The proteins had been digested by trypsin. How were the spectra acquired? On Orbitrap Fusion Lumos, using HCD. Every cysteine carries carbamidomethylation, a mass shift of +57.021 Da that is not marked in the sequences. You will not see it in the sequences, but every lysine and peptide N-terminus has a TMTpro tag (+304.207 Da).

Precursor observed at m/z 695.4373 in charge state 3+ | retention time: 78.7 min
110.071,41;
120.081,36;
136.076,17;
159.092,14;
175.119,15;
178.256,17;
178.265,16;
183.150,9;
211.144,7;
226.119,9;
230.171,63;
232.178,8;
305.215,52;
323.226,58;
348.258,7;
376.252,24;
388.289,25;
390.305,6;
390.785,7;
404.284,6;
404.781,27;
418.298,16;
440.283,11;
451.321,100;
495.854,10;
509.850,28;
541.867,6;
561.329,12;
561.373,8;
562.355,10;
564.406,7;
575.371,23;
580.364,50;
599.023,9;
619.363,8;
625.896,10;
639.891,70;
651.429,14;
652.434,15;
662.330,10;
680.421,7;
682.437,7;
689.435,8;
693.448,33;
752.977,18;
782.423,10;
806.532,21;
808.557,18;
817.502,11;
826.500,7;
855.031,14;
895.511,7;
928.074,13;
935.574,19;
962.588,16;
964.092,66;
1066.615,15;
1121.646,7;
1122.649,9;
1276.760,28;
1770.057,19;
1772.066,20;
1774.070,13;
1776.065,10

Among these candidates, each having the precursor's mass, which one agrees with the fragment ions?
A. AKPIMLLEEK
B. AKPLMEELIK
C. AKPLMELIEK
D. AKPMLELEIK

Answer: C
b and y ions matched in the spectrum: 13 for A, 14 for B, 16 for C and 13 for D.

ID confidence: 0.99
Peak labels: 451.321 = y1, 639.891 = b6 2+, 305.215 = tag ion, 580.364 = y2, 693.448 = y3, 1276.760 = y8, 509.850 = b4 2+, 404.781 = b2 2+, 376.252 = b1, 575.371 = b5 2+, 806.532 = y4, 935.574 = y5, 752.977 = b8 2+, 808.557 = b2, 1066.615 = y6, 855.031 = y9 2+, 817.502 = b9 2+, 562.355 = y2-H2O, 183.150 = int PL-CO, 689.435 = precursor-H2O 3+, 211.144 = int PL, 348.258 = a1